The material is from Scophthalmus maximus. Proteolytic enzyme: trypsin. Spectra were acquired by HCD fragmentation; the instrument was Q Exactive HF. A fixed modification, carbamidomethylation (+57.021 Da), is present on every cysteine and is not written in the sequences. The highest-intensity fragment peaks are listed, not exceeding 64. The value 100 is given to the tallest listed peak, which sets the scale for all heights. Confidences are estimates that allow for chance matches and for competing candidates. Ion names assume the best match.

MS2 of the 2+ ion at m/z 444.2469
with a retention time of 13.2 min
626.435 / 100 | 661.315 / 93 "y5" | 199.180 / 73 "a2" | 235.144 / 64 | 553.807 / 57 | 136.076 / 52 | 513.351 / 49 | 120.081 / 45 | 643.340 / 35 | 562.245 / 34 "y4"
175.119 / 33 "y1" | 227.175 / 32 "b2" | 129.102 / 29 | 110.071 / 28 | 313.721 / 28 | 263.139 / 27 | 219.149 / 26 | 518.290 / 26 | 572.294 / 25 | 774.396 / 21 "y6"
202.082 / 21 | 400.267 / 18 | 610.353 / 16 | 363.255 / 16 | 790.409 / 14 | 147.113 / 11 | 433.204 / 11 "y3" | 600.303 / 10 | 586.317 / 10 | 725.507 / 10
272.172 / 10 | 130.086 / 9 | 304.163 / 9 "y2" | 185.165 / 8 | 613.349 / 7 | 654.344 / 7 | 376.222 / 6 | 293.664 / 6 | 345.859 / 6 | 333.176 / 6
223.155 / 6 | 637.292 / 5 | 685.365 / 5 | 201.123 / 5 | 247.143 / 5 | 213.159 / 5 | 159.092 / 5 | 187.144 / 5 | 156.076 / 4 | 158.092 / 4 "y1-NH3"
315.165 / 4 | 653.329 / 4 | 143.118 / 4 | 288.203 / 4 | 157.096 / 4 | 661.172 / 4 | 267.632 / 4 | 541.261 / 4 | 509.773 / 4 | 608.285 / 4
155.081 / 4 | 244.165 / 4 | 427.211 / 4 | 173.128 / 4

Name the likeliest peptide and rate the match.
LLVEEER
Est. probability: 0.99
Probably co-isolated: YVILKPR, charge 2, m/z 444.79; its peaks: b2 (263.139); y2 (272.172); b3 (376.222); y3 (400.267); y4 (513.351); y5 (626.435); y6 (725.507)